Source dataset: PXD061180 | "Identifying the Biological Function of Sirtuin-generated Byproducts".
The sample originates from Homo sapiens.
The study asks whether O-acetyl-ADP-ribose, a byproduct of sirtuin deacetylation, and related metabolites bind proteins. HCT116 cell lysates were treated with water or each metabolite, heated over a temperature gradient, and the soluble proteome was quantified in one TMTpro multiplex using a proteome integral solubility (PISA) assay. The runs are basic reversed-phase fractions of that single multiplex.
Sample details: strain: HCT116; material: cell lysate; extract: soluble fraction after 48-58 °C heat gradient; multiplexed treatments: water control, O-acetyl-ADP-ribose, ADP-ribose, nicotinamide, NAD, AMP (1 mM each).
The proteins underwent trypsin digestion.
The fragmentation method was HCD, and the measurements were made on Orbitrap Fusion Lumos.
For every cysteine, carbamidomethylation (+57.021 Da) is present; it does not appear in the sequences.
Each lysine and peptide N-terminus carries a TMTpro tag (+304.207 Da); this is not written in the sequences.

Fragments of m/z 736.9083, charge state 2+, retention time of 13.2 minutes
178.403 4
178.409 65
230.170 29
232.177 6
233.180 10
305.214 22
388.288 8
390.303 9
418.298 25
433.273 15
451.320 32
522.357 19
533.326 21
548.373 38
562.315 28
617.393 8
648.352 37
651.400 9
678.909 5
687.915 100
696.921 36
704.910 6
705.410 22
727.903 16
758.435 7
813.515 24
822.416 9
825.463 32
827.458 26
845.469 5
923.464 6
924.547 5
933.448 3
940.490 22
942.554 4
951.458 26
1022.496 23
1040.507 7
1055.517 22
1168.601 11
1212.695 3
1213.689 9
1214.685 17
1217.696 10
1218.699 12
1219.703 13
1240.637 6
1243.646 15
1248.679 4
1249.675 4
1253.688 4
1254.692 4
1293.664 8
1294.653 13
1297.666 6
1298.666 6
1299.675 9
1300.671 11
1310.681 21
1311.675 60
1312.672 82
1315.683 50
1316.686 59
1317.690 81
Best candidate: LDDSSEAK
Confidence: very strong, 99%
Modified residues: only the fixed ones
Theoretical neutral mass: 1471.8015 Da
Backbone bonds with an ion: 6 of 7
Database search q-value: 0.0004
Protein match: DNA excision repair protein ERCC-6-like (ERCC6L, Q2NKX8)
Precursor neutral mass: 1471.802 Da
Assigned peaks:
451.320	y1
522.357	y2
651.400	y3
825.463	y5
940.490	y6
1055.517	y7
418.298	b1
533.326	b2
648.352	b3
822.416	b5
951.458	b6
1022.496	b7
923.464	y6-NH3
933.448	b6-H2O
390.303	a1
727.903	p-H2O++
305.214	intact tag